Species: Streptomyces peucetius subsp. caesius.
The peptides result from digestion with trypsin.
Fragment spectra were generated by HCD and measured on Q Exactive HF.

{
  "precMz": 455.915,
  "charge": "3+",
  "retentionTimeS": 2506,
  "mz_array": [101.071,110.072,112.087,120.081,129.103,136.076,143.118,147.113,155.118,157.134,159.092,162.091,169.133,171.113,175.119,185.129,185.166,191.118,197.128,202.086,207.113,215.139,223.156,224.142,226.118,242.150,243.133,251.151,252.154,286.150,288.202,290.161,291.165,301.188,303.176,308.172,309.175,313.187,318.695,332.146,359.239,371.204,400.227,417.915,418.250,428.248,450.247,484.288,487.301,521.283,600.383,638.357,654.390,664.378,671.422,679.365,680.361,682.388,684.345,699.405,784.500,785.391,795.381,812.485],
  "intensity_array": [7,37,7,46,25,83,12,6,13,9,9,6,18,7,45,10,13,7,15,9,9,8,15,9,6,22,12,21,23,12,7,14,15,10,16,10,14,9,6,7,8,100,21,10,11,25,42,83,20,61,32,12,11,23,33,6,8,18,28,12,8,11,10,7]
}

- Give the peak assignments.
  - 175.12: y1 +R
- 303.18: y2 +Q
- 450.25: y3 +F
- 521.28: y4 +A
- 684.35: y5 +Y
- 785.39: y6 +T
- 371.20: b3 +RVD
- 484.29: b4 +L
- 682.39: b6 +PT
- 286.15: y2-17
- 120.08: b2-17^2
- 664.38: b6-18
- 654.39: a6
- 101.07: imm. Q
- 112.09: imm. R-17
- 136.08: imm. Y

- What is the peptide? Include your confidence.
  RVDLPTYAFQR (confident, 99%)

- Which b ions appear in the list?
  b3, b4 and b6.

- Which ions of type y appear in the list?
  y1, y2, y3, y4, y5 and y6.

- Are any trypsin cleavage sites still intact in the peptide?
  1 (after R1).